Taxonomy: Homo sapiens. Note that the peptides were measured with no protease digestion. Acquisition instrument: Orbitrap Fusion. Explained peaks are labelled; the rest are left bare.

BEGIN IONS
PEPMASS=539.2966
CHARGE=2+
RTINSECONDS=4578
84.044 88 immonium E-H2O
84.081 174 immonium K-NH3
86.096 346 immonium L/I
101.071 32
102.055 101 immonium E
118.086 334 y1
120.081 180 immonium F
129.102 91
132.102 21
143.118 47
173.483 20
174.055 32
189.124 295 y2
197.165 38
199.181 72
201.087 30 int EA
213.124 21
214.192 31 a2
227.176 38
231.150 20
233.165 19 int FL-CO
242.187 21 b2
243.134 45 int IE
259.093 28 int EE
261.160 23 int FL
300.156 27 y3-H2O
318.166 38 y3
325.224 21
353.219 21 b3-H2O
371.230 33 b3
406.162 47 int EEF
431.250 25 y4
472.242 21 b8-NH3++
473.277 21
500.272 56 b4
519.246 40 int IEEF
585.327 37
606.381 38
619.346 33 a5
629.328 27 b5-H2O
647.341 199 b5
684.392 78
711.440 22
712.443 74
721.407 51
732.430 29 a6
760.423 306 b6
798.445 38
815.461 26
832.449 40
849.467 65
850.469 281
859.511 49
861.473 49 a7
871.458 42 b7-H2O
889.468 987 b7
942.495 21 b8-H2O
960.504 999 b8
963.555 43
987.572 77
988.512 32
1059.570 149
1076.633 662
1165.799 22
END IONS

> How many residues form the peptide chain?
A total of 9 residues.

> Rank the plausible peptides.
#1 KIEEFLEAV, probability 99%

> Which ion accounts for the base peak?
m/z 960.504 is identified as b8, representing the first 8 residues (KIEEFLEA), charge 1+.

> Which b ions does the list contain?
b2, b3, b4, b5, b6, b7 and b8.